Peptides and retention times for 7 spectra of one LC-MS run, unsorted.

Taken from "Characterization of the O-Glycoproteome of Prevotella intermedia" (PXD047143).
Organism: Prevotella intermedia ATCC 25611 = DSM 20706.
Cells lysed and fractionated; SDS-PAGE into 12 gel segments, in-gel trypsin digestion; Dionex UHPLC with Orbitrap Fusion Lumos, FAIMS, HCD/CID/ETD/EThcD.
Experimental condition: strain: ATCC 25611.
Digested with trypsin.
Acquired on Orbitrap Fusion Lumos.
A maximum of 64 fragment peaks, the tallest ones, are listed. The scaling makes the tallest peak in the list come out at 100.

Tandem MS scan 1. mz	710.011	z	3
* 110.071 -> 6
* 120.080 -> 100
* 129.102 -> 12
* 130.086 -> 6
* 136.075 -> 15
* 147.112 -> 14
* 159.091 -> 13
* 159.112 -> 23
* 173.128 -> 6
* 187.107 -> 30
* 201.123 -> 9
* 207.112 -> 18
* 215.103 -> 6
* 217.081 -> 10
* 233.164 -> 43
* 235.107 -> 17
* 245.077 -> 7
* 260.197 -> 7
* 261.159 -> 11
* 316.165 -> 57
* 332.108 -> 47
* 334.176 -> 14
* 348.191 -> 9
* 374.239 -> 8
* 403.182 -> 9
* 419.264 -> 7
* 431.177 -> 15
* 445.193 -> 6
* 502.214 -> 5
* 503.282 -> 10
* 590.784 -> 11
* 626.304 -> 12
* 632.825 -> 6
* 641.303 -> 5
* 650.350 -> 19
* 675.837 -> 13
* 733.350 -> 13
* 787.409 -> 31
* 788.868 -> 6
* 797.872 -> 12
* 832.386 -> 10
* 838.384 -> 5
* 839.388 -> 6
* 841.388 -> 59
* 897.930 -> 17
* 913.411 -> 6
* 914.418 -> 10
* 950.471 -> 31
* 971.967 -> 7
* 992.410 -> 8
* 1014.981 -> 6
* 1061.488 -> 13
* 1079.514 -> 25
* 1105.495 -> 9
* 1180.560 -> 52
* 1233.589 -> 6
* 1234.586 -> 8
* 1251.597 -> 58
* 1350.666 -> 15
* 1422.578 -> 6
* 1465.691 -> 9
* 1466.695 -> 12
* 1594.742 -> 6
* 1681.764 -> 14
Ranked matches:
- VSFISEDVATEYHFENIK: 0.99
Interpreted peaks:
* 110.071 -> 6 <H immonium>
* 120.080 -> 100 <F immonium>
* 129.102 -> 12 <y1-H2O>
* 130.086 -> 6 <y1-NH3>
* 136.075 -> 15 <Y immonium>
* 147.112 -> 14 <y1>
* 159.091 -> 13 <none>
* 159.112 -> 23 <a2>
* 173.128 -> 6 <internal IS-CO>
* 187.107 -> 30 <b2>
* 201.123 -> 9 <internal IS>
* 207.112 -> 18 <internal SF-CO>
* 215.103 -> 6 <internal DV>
* 217.081 -> 10 <internal SE>
* 233.164 -> 43 <internal FI-CO>
* 235.107 -> 17 <internal SF>
* 245.077 -> 7 <internal ED>
* 260.197 -> 7 <y2>
* 261.159 -> 11 <internal FI>
* 316.165 -> 57 <b3-H2O>
* 332.108 -> 47 <internal SED>
* 334.176 -> 14 <b3>
* 348.191 -> 9 <internal SFI>
* 374.239 -> 8 <y3>
* 403.182 -> 9 <none>
* 419.264 -> 7 <none>
* 431.177 -> 15 <internal SEDV>
* 445.193 -> 6 <internal ISED>
* 502.214 -> 5 <none>
* 503.282 -> 10 <y4>
* 590.784 -> 11 <y9^2+>
* 626.304 -> 12 <y10^2+>
* 632.825 -> 6 <none>
* 641.303 -> 5 <none>
* 650.350 -> 19 <y5>
* 675.837 -> 13 <y11^2+>
* 733.350 -> 13 <y12^2+>
* 787.409 -> 31 <y6>
* 788.868 -> 6 <y13-H2O^2+>
* 797.872 -> 12 <y13^2+>
* 832.386 -> 10 <y14-H2O^2+>
* 838.384 -> 5 <none>
* 839.388 -> 6 <none>
* 841.388 -> 59 <y14^2+>
* 897.930 -> 17 <y15^2+>
* 913.411 -> 6 <none>
* 914.418 -> 10 <none>
* 950.471 -> 31 <y7>
* 971.967 -> 7 <none>
* 992.410 -> 8 <none>
* 1014.981 -> 6 <y17^2+>
* 1061.488 -> 13 <none>
* 1079.514 -> 25 <y8>
* 1105.495 -> 9 <none>
* 1180.560 -> 52 <y9>
* 1233.589 -> 6 <y10-H2O>
* 1234.586 -> 8 <y10-H2O isotope>
* 1251.597 -> 58 <y10>
* 1350.666 -> 15 <y11>
* 1422.578 -> 6 <none>
* 1465.691 -> 9 <y12>
* 1466.695 -> 12 <y12 isotope>
* 1594.742 -> 6 <y13>
* 1681.764 -> 14 <y14>
RT (min): 44.1

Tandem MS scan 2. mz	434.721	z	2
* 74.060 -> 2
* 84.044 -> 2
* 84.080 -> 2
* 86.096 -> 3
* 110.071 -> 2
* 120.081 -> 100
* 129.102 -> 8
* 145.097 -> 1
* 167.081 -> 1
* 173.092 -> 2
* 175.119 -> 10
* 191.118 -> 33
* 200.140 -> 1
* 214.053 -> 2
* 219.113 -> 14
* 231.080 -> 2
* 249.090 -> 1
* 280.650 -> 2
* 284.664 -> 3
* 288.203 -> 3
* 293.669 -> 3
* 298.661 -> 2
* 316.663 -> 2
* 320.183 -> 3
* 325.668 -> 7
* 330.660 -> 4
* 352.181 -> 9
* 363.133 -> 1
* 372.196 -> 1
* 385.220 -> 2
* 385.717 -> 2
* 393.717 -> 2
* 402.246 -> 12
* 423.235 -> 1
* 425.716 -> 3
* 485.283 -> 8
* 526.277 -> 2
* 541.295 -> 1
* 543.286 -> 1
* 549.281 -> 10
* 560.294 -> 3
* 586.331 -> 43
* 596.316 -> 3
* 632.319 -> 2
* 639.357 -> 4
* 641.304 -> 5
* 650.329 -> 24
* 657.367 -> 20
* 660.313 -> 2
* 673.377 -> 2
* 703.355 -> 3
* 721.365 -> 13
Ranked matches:
- FATM[+15.9949]NIR: 0.99
Interpreted peaks:
* 74.060 -> 2 <T immonium>
* 84.044 -> 2 <none>
* 84.080 -> 2 <none>
* 86.096 -> 3 <L/I immonium>
* 110.071 -> 2 <none>
* 120.081 -> 100 <F immonium>
* 129.102 -> 8 <none>
* 145.097 -> 1 <internal AT-CO>
* 167.081 -> 1 <none>
* 173.092 -> 2 <internal AT>
* 175.119 -> 10 <y1>
* 191.118 -> 33 <a2>
* 200.140 -> 1 <none>
* 214.053 -> 2 <none>
* 219.113 -> 14 <b2>
* 231.080 -> 2 <internal TM[+15.9949]-H2O>
* 249.090 -> 1 <internal TM[+15.9949]>
* 280.650 -> 2 <none>
* 284.664 -> 3 <none>
* 288.203 -> 3 <y2>
* 293.669 -> 3 <y5-CH4SO^2+>
* 298.661 -> 2 <none>
* 316.663 -> 2 <y5-H2O^2+>
* 320.183 -> 3 <none>
* 325.668 -> 7 <y5^2+>
* 330.660 -> 4 <none>
* 352.181 -> 9 <y6-H2O^2+>
* 363.133 -> 1 <internal TM[+15.9949]N>
* 372.196 -> 1 <none>
* 385.220 -> 2 <y3-NH3>
* 385.717 -> 2 <none>
* 393.717 -> 2 <none>
* 402.246 -> 12 <y3>
* 423.235 -> 1 <none>
* 425.716 -> 3 <p-H2O^2+>
* 485.283 -> 8 <y4-CH4SO>
* 526.277 -> 2 <none>
* 541.295 -> 1 <none>
* 543.286 -> 1 <none>
* 549.281 -> 10 <y4>
* 560.294 -> 3 <none>
* 586.331 -> 43 <y5-CH4SO>
* 596.316 -> 3 <none>
* 632.319 -> 2 <y5-H2O>
* 639.357 -> 4 <none>
* 641.304 -> 5 <none>
* 650.329 -> 24 <y5>
* 657.367 -> 20 <y6-CH4SO>
* 660.313 -> 2 <none>
* 673.377 -> 2 <none>
* 703.355 -> 3 <y6-H2O>
* 721.365 -> 13 <y6>
RT (min): 24.3

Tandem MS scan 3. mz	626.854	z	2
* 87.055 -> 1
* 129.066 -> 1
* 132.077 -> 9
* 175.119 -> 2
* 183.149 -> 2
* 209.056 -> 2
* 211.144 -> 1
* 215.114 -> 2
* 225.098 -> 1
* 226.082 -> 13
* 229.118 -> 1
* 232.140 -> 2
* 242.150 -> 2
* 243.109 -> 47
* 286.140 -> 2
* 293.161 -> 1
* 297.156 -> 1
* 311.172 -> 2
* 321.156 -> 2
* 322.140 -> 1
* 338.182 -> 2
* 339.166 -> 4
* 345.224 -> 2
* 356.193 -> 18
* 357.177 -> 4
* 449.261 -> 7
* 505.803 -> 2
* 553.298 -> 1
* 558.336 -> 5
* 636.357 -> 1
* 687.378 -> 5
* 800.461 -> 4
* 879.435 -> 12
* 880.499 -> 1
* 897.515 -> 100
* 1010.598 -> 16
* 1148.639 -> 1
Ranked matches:
- NQLPIENVLGR: 0.99
Interpreted peaks:
* 87.055 -> 1 <a1>
* 129.066 -> 1 <none>
* 132.077 -> 9 <none>
* 175.119 -> 2 <y1>
* 183.149 -> 2 <internal LP-CO>
* 209.056 -> 2 <none>
* 211.144 -> 1 <internal LP>
* 215.114 -> 2 <a2>
* 225.098 -> 1 <b2-H2O>
* 226.082 -> 13 <b2-NH3>
* 229.118 -> 1 <none>
* 232.140 -> 2 <y2>
* 242.150 -> 2 <internal QL>
* 243.109 -> 47 <b2>
* 286.140 -> 2 <none>
* 293.161 -> 1 <none>
* 297.156 -> 1 <none>
* 311.172 -> 2 <none>
* 321.156 -> 2 <none>
* 322.140 -> 1 <none>
* 338.182 -> 2 <b3-H2O>
* 339.166 -> 4 <b3-NH3>
* 345.224 -> 2 <y3>
* 356.193 -> 18 <b3>
* 357.177 -> 4 <internal IEN>
* 449.261 -> 7 <y8^2+>
* 505.803 -> 2 <y9^2+>
* 553.298 -> 1 <internal PIENV>
* 558.336 -> 5 <y5>
* 636.357 -> 1 <none>
* 687.378 -> 5 <y6>
* 800.461 -> 4 <y7>
* 879.435 -> 12 <none>
* 880.499 -> 1 <none>
* 897.515 -> 100 <y8>
* 1010.598 -> 16 <y9>
* 1148.639 -> 1 <none>
RT (min): 42.8

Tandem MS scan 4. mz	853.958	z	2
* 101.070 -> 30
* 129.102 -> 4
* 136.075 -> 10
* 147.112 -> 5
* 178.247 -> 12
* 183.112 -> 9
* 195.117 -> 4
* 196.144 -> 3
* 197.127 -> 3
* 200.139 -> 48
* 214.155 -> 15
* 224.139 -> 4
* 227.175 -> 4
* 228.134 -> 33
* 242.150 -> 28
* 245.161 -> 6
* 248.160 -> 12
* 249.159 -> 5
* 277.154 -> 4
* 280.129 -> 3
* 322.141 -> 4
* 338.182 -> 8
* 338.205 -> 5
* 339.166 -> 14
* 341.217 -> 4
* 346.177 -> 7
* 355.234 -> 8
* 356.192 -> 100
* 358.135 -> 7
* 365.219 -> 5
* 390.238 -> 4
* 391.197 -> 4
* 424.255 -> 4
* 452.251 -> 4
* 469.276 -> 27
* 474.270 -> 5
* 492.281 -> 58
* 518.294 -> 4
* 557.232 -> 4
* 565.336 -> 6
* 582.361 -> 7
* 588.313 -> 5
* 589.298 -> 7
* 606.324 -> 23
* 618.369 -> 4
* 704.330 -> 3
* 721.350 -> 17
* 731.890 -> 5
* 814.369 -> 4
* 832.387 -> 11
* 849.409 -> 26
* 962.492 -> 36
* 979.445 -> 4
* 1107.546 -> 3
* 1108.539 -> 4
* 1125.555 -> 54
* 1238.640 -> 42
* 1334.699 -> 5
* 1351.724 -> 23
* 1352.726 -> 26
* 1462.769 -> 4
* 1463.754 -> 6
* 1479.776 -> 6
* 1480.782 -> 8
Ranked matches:
- NLQILYLQDNPFTK: 0.99
Interpreted peaks:
* 101.070 -> 30 <Q immonium>
* 129.102 -> 4 <y1-H2O>
* 136.075 -> 10 <Y immonium>
* 147.112 -> 5 <y1>
* 178.247 -> 12 <none>
* 183.112 -> 9 <none>
* 195.117 -> 4 <none>
* 196.144 -> 3 <none>
* 197.127 -> 3 <none>
* 200.139 -> 48 <a2>
* 214.155 -> 15 <internal LQ-CO>
* 224.139 -> 4 <none>
* 227.175 -> 4 <internal IL>
* 228.134 -> 33 <b2>
* 242.150 -> 28 <internal LQ>
* 245.161 -> 6 <none>
* 248.160 -> 12 <y2>
* 249.159 -> 5 <internal LY-CO>
* 277.154 -> 4 <internal LY>
* 280.129 -> 3 <none>
* 322.141 -> 4 <none>
* 338.182 -> 8 <b3-H2O>
* 338.205 -> 5 <none>
* 339.166 -> 14 <b3-NH3>
* 341.217 -> 4 <none>
* 346.177 -> 7 <internal PFT>
* 355.234 -> 8 <internal LQI>
* 356.192 -> 100 <b3>
* 358.135 -> 7 <internal QDN>
* 365.219 -> 5 <none>
* 390.238 -> 4 <internal ILY>
* 391.197 -> 4 <none>
* 424.255 -> 4 <none>
* 452.251 -> 4 <b4-NH3>
* 469.276 -> 27 <b4>
* 474.270 -> 5 <y4-H2O>
* 492.281 -> 58 <y4>
* 518.294 -> 4 <internal QILY>
* 557.232 -> 4 <none>
* 565.336 -> 6 <b5-NH3>
* 582.361 -> 7 <b5>
* 588.313 -> 5 <y5-H2O>
* 589.298 -> 7 <y5-NH3>
* 606.324 -> 23 <y5>
* 618.369 -> 4 <none>
* 704.330 -> 3 <y6-NH3>
* 721.350 -> 17 <y6>
* 731.890 -> 5 <none>
* 814.369 -> 4 <none>
* 832.387 -> 11 <y7-NH3>
* 849.409 -> 26 <y7>
* 962.492 -> 36 <y8>
* 979.445 -> 4 <none>
* 1107.546 -> 3 <y9-H2O>
* 1108.539 -> 4 <y9-NH3>
* 1125.555 -> 54 <y9>
* 1238.640 -> 42 <y10>
* 1334.699 -> 5 <y11-NH3>
* 1351.724 -> 23 <y11>
* 1352.726 -> 26 <y11 isotope>
* 1462.769 -> 4 <none>
* 1463.754 -> 6 <none>
* 1479.776 -> 6 <y12>
* 1480.782 -> 8 <y12 isotope>
RT (min): 51.7

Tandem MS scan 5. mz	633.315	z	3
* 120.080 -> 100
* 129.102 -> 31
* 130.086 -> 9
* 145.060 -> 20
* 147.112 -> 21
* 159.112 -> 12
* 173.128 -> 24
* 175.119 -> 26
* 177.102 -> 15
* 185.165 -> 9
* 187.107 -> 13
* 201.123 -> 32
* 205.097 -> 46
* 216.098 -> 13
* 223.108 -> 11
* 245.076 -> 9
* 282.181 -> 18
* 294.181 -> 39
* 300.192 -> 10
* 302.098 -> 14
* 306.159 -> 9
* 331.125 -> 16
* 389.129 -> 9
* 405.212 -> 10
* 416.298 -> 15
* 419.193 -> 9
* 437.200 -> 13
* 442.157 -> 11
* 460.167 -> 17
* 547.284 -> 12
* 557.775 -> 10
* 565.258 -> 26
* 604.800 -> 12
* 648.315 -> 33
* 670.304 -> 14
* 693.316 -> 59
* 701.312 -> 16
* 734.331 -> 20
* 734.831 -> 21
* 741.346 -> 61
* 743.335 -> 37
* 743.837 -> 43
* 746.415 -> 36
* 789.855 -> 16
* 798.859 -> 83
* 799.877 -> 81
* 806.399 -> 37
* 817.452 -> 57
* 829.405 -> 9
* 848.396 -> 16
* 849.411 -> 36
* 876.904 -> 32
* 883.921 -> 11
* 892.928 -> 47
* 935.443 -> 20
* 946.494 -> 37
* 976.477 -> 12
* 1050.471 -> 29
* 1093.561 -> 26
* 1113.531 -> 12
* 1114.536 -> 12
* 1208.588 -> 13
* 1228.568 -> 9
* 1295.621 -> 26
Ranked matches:
- LSVLEQDHFKYDEFK: 0.99
Interpreted peaks:
* 120.080 -> 100 <F immonium>
* 129.102 -> 31 <y1-H2O>
* 130.086 -> 9 <y1-NH3>
* 145.060 -> 20 <none>
* 147.112 -> 21 <y1>
* 159.112 -> 12 <none>
* 173.128 -> 24 <a2>
* 175.119 -> 26 <none>
* 177.102 -> 15 <none>
* 185.165 -> 9 <none>
* 187.107 -> 13 <none>
* 201.123 -> 32 <b2>
* 205.097 -> 46 <none>
* 216.098 -> 13 <none>
* 223.108 -> 11 <none>
* 245.076 -> 9 <none>
* 282.181 -> 18 <b3-H2O>
* 294.181 -> 39 <y2>
* 300.192 -> 10 <b3>
* 302.098 -> 14 <none>
* 306.159 -> 9 <none>
* 331.125 -> 16 <none>
* 389.129 -> 9 <none>
* 405.212 -> 10 <y3-H2O>
* 416.298 -> 15 <none>
* 419.193 -> 9 <none>
* 437.200 -> 13 <none>
* 442.157 -> 11 <none>
* 460.167 -> 17 <none>
* 547.284 -> 12 <none>
* 557.775 -> 10 <none>
* 565.258 -> 26 <none>
* 604.800 -> 12 <none>
* 648.315 -> 33 <none>
* 670.304 -> 14 <y10-NH3^2+>
* 693.316 -> 59 <none>
* 701.312 -> 16 <y5>
* 734.331 -> 20 <y11-H2O^2+>
* 734.831 -> 21 <y11-H2O^2+ isotope>
* 741.346 -> 61 <none>
* 743.335 -> 37 <y11^2+>
* 743.837 -> 43 <y11^2+ isotope>
* 746.415 -> 36 <none>
* 789.855 -> 16 <none>
* 798.859 -> 83 <none>
* 799.877 -> 81 <y12^2+>
* 806.399 -> 37 <none>
* 817.452 -> 57 <none>
* 829.405 -> 9 <y6>
* 848.396 -> 16 <none>
* 849.411 -> 36 <y13^2+>
* 876.904 -> 32 <none>
* 883.921 -> 11 <y14-H2O^2+>
* 892.928 -> 47 <y14^2+>
* 935.443 -> 20 <none>
* 946.494 -> 37 <none>
* 976.477 -> 12 <y7>
* 1050.471 -> 29 <none>
* 1093.561 -> 26 <none>
* 1113.531 -> 12 <y8>
* 1114.536 -> 12 <y8 isotope>
* 1208.588 -> 13 <none>
* 1228.568 -> 9 <y9>
* 1295.621 -> 26 <none>
Looks chimeric with: SGADEIQQMMR (2+), giving b2 145.060, y1 175.119, b3 216.098, y2 306.159, b4 331.125, y3 437.200, b5 460.167, y4 565.258, y5 693.316, y6 806.399, y7 935.443, y8 1050.471
RT (min): 36.6

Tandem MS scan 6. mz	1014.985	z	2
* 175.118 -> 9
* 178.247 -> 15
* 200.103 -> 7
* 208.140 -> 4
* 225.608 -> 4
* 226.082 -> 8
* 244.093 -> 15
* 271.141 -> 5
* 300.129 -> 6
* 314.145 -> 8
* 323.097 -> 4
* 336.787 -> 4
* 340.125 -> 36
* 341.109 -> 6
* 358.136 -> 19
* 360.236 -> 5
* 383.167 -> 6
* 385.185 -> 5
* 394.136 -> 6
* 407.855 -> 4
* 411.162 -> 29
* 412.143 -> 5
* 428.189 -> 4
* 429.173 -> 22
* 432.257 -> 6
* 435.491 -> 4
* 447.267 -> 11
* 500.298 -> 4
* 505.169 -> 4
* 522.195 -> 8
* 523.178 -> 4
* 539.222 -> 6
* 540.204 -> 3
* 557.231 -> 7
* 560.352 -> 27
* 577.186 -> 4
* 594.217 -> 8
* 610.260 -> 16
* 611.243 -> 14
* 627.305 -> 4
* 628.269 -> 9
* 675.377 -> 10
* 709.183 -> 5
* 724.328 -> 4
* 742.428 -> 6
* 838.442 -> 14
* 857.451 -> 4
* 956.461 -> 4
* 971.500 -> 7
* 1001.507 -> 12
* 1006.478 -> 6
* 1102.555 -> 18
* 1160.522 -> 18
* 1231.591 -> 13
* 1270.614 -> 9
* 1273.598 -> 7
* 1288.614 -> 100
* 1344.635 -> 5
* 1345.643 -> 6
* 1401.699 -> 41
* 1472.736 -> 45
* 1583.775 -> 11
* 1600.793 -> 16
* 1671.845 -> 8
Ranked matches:
- ENNAQAIGETYYDLSGRK: 0.99
Interpreted peaks:
* 175.118 -> 9 <none>
* 178.247 -> 15 <none>
* 200.103 -> 7 <internal AQ>
* 208.140 -> 4 <none>
* 225.608 -> 4 <none>
* 226.082 -> 8 <b2-H2O>
* 244.093 -> 15 <b2>
* 271.141 -> 5 <internal AQA>
* 300.129 -> 6 <internal NNA>
* 314.145 -> 8 <internal NAQ>
* 323.097 -> 4 <none>
* 336.787 -> 4 <none>
* 340.125 -> 36 <b3-H2O>
* 341.109 -> 6 <b3-NH3>
* 358.136 -> 19 <b3>
* 360.236 -> 5 <y3>
* 383.167 -> 6 <none>
* 385.185 -> 5 <internal NAQA>
* 394.136 -> 6 <none>
* 407.855 -> 4 <none>
* 411.162 -> 29 <b4-H2O>
* 412.143 -> 5 <b4-NH3>
* 428.189 -> 4 <internal NNAQ>
* 429.173 -> 22 <b4>
* 432.257 -> 6 <none>
* 435.491 -> 4 <none>
* 447.267 -> 11 <y4>
* 500.298 -> 4 <none>
* 505.169 -> 4 <none>
* 522.195 -> 8 <none>
* 523.178 -> 4 <none>
* 539.222 -> 6 <b5-H2O>
* 540.204 -> 3 <b5-NH3>
* 557.231 -> 7 <b5>
* 560.352 -> 27 <y5>
* 577.186 -> 4 <none>
* 594.217 -> 8 <none>
* 610.260 -> 16 <b6-H2O>
* 611.243 -> 14 <b6-NH3>
* 627.305 -> 4 <none>
* 628.269 -> 9 <b6>
* 675.377 -> 10 <y6>
* 709.183 -> 5 <none>
* 724.328 -> 4 <b7-NH3>
* 742.428 -> 6 <none>
* 838.442 -> 14 <y7>
* 857.451 -> 4 <none>
* 956.461 -> 4 <none>
* 971.500 -> 7 <none>
* 1001.507 -> 12 <y8>
* 1006.478 -> 6 <p-NH3^2+>
* 1102.555 -> 18 <y9>
* 1160.522 -> 18 <none>
* 1231.591 -> 13 <y10>
* 1270.614 -> 9 <y11-H2O>
* 1273.598 -> 7 <none>
* 1288.614 -> 100 <y11>
* 1344.635 -> 5 <none>
* 1345.643 -> 6 <none>
* 1401.699 -> 41 <y12>
* 1472.736 -> 45 <y13>
* 1583.775 -> 11 <y14-NH3>
* 1600.793 -> 16 <y14>
* 1671.845 -> 8 <y15>
RT (min): 35.2

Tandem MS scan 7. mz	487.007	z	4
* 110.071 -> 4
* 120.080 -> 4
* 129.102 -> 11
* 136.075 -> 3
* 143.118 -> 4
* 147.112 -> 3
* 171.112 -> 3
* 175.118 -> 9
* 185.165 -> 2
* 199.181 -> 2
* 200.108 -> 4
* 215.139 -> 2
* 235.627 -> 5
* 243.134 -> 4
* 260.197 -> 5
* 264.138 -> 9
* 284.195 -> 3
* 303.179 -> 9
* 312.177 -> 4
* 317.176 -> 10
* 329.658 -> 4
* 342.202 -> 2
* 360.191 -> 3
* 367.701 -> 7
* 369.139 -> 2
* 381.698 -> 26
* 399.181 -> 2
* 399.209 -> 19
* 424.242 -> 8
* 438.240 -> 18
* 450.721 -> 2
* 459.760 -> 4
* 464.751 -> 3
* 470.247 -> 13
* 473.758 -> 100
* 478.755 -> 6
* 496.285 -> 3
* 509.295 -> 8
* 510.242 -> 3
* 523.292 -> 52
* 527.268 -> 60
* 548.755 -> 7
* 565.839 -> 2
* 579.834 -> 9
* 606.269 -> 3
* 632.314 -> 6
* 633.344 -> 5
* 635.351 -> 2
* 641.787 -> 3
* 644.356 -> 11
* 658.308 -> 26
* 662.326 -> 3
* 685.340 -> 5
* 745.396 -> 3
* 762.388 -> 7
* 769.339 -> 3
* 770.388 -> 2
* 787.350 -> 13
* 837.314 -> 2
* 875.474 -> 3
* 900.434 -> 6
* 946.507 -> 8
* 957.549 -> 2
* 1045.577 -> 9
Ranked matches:
- LRPEHEIAVIEMGASHR: 0.99
Interpreted peaks:
* 110.071 -> 4 <H immonium>
* 120.080 -> 4 <none>
* 129.102 -> 11 <none>
* 136.075 -> 3 <none>
* 143.118 -> 4 <internal AV-CO>
* 147.112 -> 3 <none>
* 171.112 -> 3 <internal AV>
* 175.118 -> 9 <y1>
* 185.165 -> 2 <none>
* 199.181 -> 2 <none>
* 200.108 -> 4 <y3^2+>
* 215.139 -> 2 <internal EI-CO>
* 235.627 -> 5 <y4^2+>
* 243.134 -> 4 <internal EI>
* 260.197 -> 5 <none>
* 264.138 -> 9 <y5^2+>
* 284.195 -> 3 <internal IAV>
* 303.179 -> 9 <none>
* 312.177 -> 4 <y2>
* 317.176 -> 10 <b5^2+>
* 329.658 -> 4 <y6^2+>
* 342.202 -> 2 <internal VIE>
* 360.191 -> 3 <none>
* 367.701 -> 7 <none>
* 369.139 -> 2 <none>
* 381.698 -> 26 <b6^2+>
* 399.181 -> 2 <none>
* 399.209 -> 19 <y3>
* 424.242 -> 8 <none>
* 438.240 -> 18 <b7^2+>
* 450.721 -> 2 <y8^2+>
* 459.760 -> 4 <none>
* 464.751 -> 3 <b8-H2O^2+>
* 470.247 -> 13 <y4>
* 473.758 -> 100 <b8^2+>
* 478.755 -> 6 <none>
* 496.285 -> 3 <b4>
* 509.295 -> 8 <none>
* 510.242 -> 3 <y5-NH3>
* 523.292 -> 52 <b9^2+>
* 527.268 -> 60 <y5>
* 548.755 -> 7 <none>
* 565.839 -> 2 <none>
* 579.834 -> 9 <b10^2+>
* 606.269 -> 3 <none>
* 632.314 -> 6 <none>
* 633.344 -> 5 <b5>
* 635.351 -> 2 <b11-H2O^2+>
* 641.787 -> 3 <none>
* 644.356 -> 11 <b11^2+>
* 658.308 -> 26 <y6>
* 662.326 -> 3 <none>
* 685.340 -> 5 <none>
* 745.396 -> 3 <none>
* 762.388 -> 7 <b6>
* 769.339 -> 3 <y7-H2O>
* 770.388 -> 2 <none>
* 787.350 -> 13 <y7>
* 837.314 -> 2 <none>
* 875.474 -> 3 <b7>
* 900.434 -> 6 <y8>
* 946.507 -> 8 <b8>
* 957.549 -> 2 <none>
* 1045.577 -> 9 <b9>
RT (min): 30.6